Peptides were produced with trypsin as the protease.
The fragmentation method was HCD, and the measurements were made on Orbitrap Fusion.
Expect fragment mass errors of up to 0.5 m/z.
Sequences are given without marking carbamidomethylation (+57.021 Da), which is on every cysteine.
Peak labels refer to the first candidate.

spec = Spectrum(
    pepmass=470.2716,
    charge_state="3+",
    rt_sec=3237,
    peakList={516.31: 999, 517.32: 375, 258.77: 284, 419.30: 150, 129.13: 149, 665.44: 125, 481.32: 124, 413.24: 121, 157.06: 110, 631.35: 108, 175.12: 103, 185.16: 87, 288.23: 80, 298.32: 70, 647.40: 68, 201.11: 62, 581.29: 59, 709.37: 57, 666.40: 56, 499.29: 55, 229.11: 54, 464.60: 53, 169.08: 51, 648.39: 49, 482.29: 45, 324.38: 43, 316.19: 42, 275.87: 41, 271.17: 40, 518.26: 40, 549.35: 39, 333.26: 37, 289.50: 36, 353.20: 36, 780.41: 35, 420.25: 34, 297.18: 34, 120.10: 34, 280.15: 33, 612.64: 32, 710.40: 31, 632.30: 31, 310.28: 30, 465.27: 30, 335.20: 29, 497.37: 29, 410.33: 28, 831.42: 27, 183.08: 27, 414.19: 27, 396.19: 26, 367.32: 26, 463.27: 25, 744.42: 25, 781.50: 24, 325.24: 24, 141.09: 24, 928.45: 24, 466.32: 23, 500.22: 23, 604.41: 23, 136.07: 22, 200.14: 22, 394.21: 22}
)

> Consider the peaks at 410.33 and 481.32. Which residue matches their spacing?
The spacing comes out at 70.99. That corresponds to alanine (A), residue mass 71.04.

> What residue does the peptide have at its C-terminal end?
R (arginine).

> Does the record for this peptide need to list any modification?
No modifications to list.

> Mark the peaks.
175.12 -> y1 +R | 288.23 -> y2 +I | 419.30 -> y3 +M | 516.31 -> y4 +P | 258.77 -> y4^2 | 631.35 -> y5 +D | 744.42 -> y6 +L | 831.42 -> y7 +S | 928.45 -> y8 +P | 185.16 -> b2 +LA | 410.33 -> b4 +KP | 481.32 -> b5 +A | 665.44 -> b7 +PS | 333.26 -> b7^2 | 271.17 -> y2-NH3 | 499.29 -> y4-NH3 | 647.40 -> b7-H2O | 420.25 -> y3+i | 482.29 -> b5+i | 517.32 -> y4+i | 632.30 -> y5+i | 666.40 -> b7+i

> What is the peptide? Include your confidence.
LAKPAPSLDPMIR [secure, 99%]

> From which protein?
Polyprenyl synthetase family protein (N4G62_11815, A0ABU5LS16, Sphingomonas sanguinis), residues 8 to 20; the same sequence is also encoded elsewhere (other genes: 4).